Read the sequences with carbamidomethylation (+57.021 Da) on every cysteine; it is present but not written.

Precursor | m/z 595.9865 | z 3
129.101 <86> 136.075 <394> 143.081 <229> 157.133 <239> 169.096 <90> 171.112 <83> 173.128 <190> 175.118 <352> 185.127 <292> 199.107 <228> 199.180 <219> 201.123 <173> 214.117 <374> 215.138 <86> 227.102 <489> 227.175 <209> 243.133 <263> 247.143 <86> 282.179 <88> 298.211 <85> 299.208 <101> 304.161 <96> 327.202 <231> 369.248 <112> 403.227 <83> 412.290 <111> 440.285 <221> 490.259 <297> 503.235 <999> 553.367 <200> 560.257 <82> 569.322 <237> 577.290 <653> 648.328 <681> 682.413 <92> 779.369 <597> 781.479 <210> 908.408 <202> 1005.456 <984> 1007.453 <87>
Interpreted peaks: 175.118 = y1 | 304.161 = y2 | 403.227 = y3 | 490.259 = y4 | 577.290 = y5 | 648.328 = y6 | 779.369 = y7 | 908.408 = y8 | 1005.456 = y9 | 503.235 = y9(2+) | 143.081 = b2 | 214.117 = b3 | 327.202 = b4 | 440.285 = b5 | 553.367 = b6 | 682.413 = b7 | 781.479 = b8 | 299.208 = a4 | 412.290 = a5 | 157.133 = internal AL-28 | 185.127 = internal AL | 199.107 = internal PE-28 | 199.180 = internal LL-28 | 215.138 = internal LE-28 | 227.102 = internal PE | 227.175 = internal LL | 243.133 = internal LE | 298.211 = internal ALL | 369.248 = internal AALL
Ranked matches:
* AAALLLEVPEMASSVER (prob. 99%)
Chemical formula: C77H132N20O26S
Theoretical neutral mass: 1784.9342 Da
Mass error: +1.9 ppm
Matched intensity: 85%
Bonds covered: 15 of 16
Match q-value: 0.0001
Order not shown by the fragments: none

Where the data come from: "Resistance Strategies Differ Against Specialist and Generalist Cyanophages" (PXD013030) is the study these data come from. Conditions of this sample: organism: Synechococcus; treatment: cyanophage infection. Proteolysis was carried out with trypsin. The measurements used Q Exactive as the mass spectrometer and HCD for fragmentation.